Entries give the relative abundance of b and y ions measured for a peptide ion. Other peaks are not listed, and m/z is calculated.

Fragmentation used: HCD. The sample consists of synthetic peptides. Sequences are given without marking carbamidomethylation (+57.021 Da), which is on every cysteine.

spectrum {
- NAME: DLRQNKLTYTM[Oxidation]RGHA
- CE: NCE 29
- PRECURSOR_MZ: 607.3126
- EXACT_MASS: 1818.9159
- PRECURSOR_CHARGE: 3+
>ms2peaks
229.118, int 10 "b2"
344.663, int 5 "y6++"
378.212, int 16 "b6++"
385.219, int 9 "b3"
426.195, int 5 "y7++"
434.754, int 100 "b7++"
476.719, int 20 "y8++"
485.277, int 47 "b8++"
513.278, int 9 "b4"
533.261, int 22 "y9++"
566.809, int 7 "b9++"
587.272, int 14 "y5"
627.321, int 34 "b5"
688.320, int 46 "y6"
755.416, int 48 "b6"
797.412, int 9 "b13++"
851.383, int 37 "y7"
868.500, int 13 "b7"
952.431, int 59 "y8"
1065.515, int 11 "y9"
}

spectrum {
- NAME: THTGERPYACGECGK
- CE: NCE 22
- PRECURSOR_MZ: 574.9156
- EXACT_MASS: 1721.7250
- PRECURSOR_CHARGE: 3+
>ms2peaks
147.113, int 1 "y1"
204.134, int 1 "y2"
239.114, int 36 "b2"
340.162, int 6 "b3"
341.667, int 1 "b6++"
364.165, int 2 "y3"
587.259, int 1 "b10++"
599.261, int 2 "y10++"
663.782, int 1 "y11++"
680.291, int 3 "b12++"
692.293, int 21 "y12++"
742.816, int 100 "y13++"
760.306, int 1 "b13++"
788.817, int 2 "b14++"
}

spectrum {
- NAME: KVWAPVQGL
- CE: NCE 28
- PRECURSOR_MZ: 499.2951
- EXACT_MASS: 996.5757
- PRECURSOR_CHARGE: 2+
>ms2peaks
132.102, int 91 "y1"
189.123, int 100 "y2"
228.171, int 5 "b2"
291.674, int 21 "b5++"
317.182, int 38 "y3"
341.208, int 5 "b6++"
405.237, int 6 "b7++"
414.250, int 16 "b3"
416.250, int 8 "y4"
485.287, int 72 "b4"
513.303, int 52 "y5"
582.340, int 26 "b5"
584.340, int 17 "y6"
681.408, int 90 "b6"
809.467, int 57 "b7"
866.488, int 43 "b8"
}

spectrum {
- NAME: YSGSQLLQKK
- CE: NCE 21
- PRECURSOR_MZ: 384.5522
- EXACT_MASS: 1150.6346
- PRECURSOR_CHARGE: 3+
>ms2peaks
147.113, int 2 "y1"
251.103, int 6 "b2"
258.679, int 1 "y4++"
275.208, int 2 "y2"
308.124, int 1 "b3"
315.221, int 1 "y5++"
379.250, int 1 "y6++"
395.156, int 1 "b4"
403.266, int 3 "y3"
422.766, int 4 "y7++"
451.277, int 44 "y8++"
494.793, int 100 "y9++"
516.350, int 6 "y4"
523.215, int 2 "b5"
629.434, int 4 "y5"
636.299, int 1 "b6"
757.493, int 1 "y6"
844.525, int 1 "y7"
901.547, int 1 "y8"
}

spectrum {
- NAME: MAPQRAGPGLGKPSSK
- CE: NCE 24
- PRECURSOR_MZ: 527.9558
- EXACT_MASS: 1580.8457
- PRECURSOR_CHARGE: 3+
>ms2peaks
147.113, int 1 "y1"
203.085, int 16 "b2"
356.682, int 1 "b7++"
405.208, int 1 "b8++"
418.230, int 2 "y4"
428.196, int 1 "b4"
435.756, int 3 "y9++"
490.261, int 1 "b10++"
518.771, int 3 "b11++"
577.836, int 1 "y12++"
603.346, int 3 "y6"
641.865, int 3 "y13++"
690.391, int 100 "y14++"
712.356, int 2 "b7"
725.910, int 12 "y15++"
773.452, int 1 "y8"
870.504, int 1 "y9"
}

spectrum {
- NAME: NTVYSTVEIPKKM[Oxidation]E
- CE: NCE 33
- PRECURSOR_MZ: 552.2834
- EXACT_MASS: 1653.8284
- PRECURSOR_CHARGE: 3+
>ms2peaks
148.060, int 31 "y1"
216.098, int 38 "b2"
295.096, int 8 "y2"
315.166, int 11 "b3"
324.673, int 14 "y5++"
381.215, int 7 "y6++"
423.191, int 13 "y3"
445.736, int 3 "y7++"
545.794, int 17 "y9++"
551.286, int 4 "y4"
589.310, int 39 "y10++"
648.339, int 100 "y5"
670.842, int 64 "y11++"
720.376, int 16 "y12++"
761.423, int 22 "y6"
770.900, int 3 "y13++"
890.465, int 25 "y7"
989.534, int 10 "y8"
1090.581, int 6 "y9"
1177.613, int 8 "y10"
}

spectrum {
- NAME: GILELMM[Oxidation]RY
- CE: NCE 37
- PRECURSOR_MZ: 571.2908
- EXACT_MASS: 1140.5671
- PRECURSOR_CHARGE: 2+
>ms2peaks
171.113, int 62 "b2"
182.081, int 9 "y1"
284.197, int 34 "b3"
308.633, int 2 "y4++"
338.182, int 20 "y2"
365.175, int 6 "y5++"
413.239, int 13 "b4"
485.218, int 27 "y3"
616.258, int 65 "y4"
729.342, int 100 "y5"
858.385, int 73 "y6"
971.469, int 36 "y7"
}

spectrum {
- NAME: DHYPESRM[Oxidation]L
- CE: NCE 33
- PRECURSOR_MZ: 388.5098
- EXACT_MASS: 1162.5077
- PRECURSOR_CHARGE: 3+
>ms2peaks
132.102, int 43 "y1"
253.093, int 100 "b2"
374.687, int 5 "y6++"
416.156, int 61 "b3"
435.238, int 8 "y3"
443.196, int 11 "b7++"
456.218, int 6 "y7++"
513.209, int 12 "b4"
522.270, int 47 "y4"
651.313, int 9 "y5"
}

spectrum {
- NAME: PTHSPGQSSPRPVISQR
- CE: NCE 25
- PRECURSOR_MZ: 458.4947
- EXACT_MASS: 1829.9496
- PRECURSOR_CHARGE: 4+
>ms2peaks
175.119, int 2 "y1"
199.108, int 1 "b2"
212.103, int 4 "b4++"
260.629, int 1 "b5++"
289.140, int 7 "b6++"
303.178, int 1 "y2"
318.194, int 2 "y8+++"
336.167, int 4 "b3"
347.205, int 1 "y9+++"
350.211, int 1 "y6++"
353.169, int 22 "b7++"
376.216, int 1 "y10+++"
378.188, int 2 "b11+++"
390.210, int 8 "y3"
396.685, int 7 "b8++"
418.902, int 3 "y11+++"
423.199, int 12 "b4"
440.201, int 5 "b9++"
443.562, int 2 "b13+++"
470.260, int 23 "y13+++"
476.788, int 53 "y8++"
499.271, int 6 "y14+++"
503.294, int 3 "y4"
520.304, int 28 "y9++"
544.957, int 3 "y15+++"
563.820, int 100 "y10++"
577.273, int 7 "b6"
578.640, int 9 "y16+++"
615.305, int 2 "b12++"
627.849, int 16 "y11++"
656.360, int 15 "y12++"
664.839, int 6 "b13++"
699.415, int 3 "y6"
704.886, int 5 "y13++"
748.402, int 2 "y14++"
792.363, int 1 "b8"
}